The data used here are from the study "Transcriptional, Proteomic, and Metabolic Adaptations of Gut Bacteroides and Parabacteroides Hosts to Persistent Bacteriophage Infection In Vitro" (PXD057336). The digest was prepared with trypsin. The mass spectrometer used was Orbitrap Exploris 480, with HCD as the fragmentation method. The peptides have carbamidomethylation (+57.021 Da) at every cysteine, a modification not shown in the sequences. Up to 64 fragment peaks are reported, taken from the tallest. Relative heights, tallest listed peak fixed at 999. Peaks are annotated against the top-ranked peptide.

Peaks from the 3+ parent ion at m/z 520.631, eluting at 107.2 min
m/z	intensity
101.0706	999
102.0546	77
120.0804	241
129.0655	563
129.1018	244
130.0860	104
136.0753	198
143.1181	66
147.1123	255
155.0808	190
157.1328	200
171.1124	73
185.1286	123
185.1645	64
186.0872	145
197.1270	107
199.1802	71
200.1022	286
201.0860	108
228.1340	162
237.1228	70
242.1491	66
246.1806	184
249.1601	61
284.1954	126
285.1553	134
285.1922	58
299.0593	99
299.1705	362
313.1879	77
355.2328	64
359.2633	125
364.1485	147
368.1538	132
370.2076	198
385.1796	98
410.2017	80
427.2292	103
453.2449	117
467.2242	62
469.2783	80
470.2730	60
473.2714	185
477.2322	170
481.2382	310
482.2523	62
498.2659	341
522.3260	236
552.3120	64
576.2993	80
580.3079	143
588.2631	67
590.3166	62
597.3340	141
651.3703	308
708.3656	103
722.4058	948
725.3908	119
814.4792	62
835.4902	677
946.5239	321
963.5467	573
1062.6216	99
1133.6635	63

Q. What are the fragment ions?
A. 147.1123 -> y1 +K; 246.1806 -> y2 +V; 359.2633 -> y3 +L; 522.3260 -> y4 +Y; 651.3703 -> y5 +E; 722.4058 -> y6 +A; 835.4902 -> y7 +I; 963.5467 -> y8 +Q; 1062.6216 -> y9 +V; 1133.6635 -> y10 +A; 129.0655 -> b2 +GA; 200.1022 -> b3 +A; 313.1879 -> b4 +L; 427.2292 -> b5 +N; 498.2659 -> b6 +A; 597.3340 -> b7 +V; 725.3908 -> b8 +Q; 129.1018 -> y1-H2O; 130.0860 -> y1-NH3; 946.5239 -> y8-NH3; 473.2714 -> y8-H2O²⁺; 410.2017 -> b5-NH3; 481.2382 -> b6-NH3; 580.3079 -> b7-NH3; 708.3656 -> b8-NH3; 101.0706 -> a2; 285.1922 -> a4; 470.2730 -> a6; 143.1181 -> AV-CO internal; 157.1328 -> AL-CO internal; 171.1124 -> AV internal; 185.1286 -> AL internal; 186.0872 -> NA internal; 201.0860 -> AE internal; 228.1340 -> LN internal; 242.1491 -> QI internal; 285.1553 -> NAV internal; 299.1705 -> ALN internal; 364.1485 -> AEY internal; 370.2076 -> AALN internal; 477.2322 -> IAEY internal; 102.0546 -> imm. E; 136.0753 -> imm. Y

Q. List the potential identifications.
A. GAALNAVQIAEYLVK
Estimated probability: 99%

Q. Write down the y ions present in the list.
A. y1, y2, y3, y4, y5, y6, y7, y8, y9 and y10.

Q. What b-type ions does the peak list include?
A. b2, b3, b4, b5, b6, b7 and b8.